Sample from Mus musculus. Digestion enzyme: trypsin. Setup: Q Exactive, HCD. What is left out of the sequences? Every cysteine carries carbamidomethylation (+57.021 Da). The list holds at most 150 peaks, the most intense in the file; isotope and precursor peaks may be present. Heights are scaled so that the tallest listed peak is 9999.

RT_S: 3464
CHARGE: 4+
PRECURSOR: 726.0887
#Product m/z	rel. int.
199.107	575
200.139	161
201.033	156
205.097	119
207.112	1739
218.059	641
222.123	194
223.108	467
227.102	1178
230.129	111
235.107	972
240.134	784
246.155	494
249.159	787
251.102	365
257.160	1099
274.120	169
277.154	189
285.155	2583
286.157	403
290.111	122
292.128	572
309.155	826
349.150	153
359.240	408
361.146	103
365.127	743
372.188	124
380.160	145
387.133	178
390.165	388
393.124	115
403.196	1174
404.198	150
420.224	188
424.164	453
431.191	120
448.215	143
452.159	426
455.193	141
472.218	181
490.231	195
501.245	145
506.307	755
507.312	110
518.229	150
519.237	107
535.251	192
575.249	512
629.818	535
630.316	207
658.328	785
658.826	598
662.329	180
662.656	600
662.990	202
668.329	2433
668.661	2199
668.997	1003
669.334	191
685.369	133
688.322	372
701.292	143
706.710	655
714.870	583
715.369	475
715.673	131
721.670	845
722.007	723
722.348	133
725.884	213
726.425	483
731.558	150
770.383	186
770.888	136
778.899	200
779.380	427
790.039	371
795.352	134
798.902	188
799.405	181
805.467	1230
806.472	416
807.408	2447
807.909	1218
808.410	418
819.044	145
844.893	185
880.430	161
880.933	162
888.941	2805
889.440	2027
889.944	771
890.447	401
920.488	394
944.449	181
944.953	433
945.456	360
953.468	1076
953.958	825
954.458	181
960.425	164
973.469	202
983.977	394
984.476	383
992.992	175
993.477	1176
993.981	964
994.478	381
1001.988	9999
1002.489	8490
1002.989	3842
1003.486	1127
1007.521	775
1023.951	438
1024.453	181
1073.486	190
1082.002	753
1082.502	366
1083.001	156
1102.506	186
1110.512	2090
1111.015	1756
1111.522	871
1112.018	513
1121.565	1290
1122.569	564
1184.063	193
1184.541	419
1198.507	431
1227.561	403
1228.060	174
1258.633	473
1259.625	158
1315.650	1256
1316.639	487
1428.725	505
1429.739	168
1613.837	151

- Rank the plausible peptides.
  1) GNLYSFGCPEYGQLGHNSDGK[+114.0429]FIAR (prob. 99%)

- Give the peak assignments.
  199.107 [internal PE-CO] | 205.097 [internal FG] | 207.112 [internal SF-CO] | 218.059 [internal GC] | 223.108 [internal YS-CO] | 227.102 [internal PE] | 235.107 [internal SF] | 246.155 [y2] | 249.159 [internal LY-CO] | 251.102 [internal YS] | 257.160 [a3] | 274.120 [internal SFG-H2O] | 277.154 [internal LY] | 285.155 [b3] | 286.157 [b3 isotope] | 292.128 [internal SFG] | 349.150 [internal YGQ] | 359.240 [y3] | 365.127 [internal FGC] | 387.133 [internal CPE] | 390.165 [internal PEY] | 420.224 [a4] | 431.191 [b4-NH3] | 448.215 [b4] | 452.159 [internal SFGC] | 455.193 [internal YSFG] | 506.307 [y4] | 507.312 [y4 isotope] | 518.229 [b5-NH3] | 519.237 [b5-NH3 isotope] | 535.251 [b5] | 575.249 [internal PEYGQ] | 629.818 [y10++] | 630.316 [y10++ isotope] | 658.328 [y11++] | 658.826 [y11++ isotope] | 668.329 [y17+++] | 668.661 [y17+++ isotope] | 668.997 [y17+++ 2nd isotope] | 669.334 [y17+++ 3rd isotope] | 714.870 [y12++] | 715.369 [y12++ isotope] | 721.670 [y18+++] | 722.007 [y18+++ isotope] | 722.348 [y18+++ 2nd isotope] | 770.383 [y13-NH3++] | 770.888 [y13-NH3++ isotope] | 778.899 [y13++] | 798.902 [y14-NH3++] | 799.405 [y14-NH3++ isotope] | 805.467 [y6] | 806.472 [y6 isotope] | 807.408 [y14++] | 807.909 [y14++ isotope] | 808.410 [y14++ 2nd isotope] | 880.430 [y15-NH3++] | 880.933 [y15-NH3++ isotope] | 888.941 [y15++] | 889.440 [y15++ isotope] | 889.944 [y15++ 2nd isotope] | 890.447 [y15++ 3rd isotope] | 920.488 [y7] | 944.449 [y16-H2O++] | 944.953 [y16-NH3++] | 945.456 [y16-NH3++ isotope] | 953.468 [y16++] | 992.992 [y17-H2O++] | 993.477 [y17-NH3++] | 993.981 [y17-NH3++ isotope] | 994.478 [y17-NH3++ 2nd isotope] | 1001.988 [y17++] | 1002.489 [y17++ isotope] | 1002.989 [y17++ 2nd isotope] | 1003.486 [y17++ 3rd isotope] | 1007.521 [y8] | 1073.486 [y18-NH3++] | 1082.002 [y18++] | 1082.502 [y18++ isotope] | 1083.001 [y18++ 2nd isotope] | 1110.512 [y19++] | 1111.015 [y19++ isotope] | 1111.522 [y19++ 2nd isotope] | 1112.018 [y19++ 3rd isotope] | 1121.565 [y9] | 1122.569 [y9 isotope] | 1184.063 [y20++] | 1198.507 [b21++] | 1227.561 [y21++] | 1228.060 [y21++ isotope] | 1258.633 [y10] | 1315.650 [y11] | 1428.725 [y12] | 1429.739 [y12 isotope]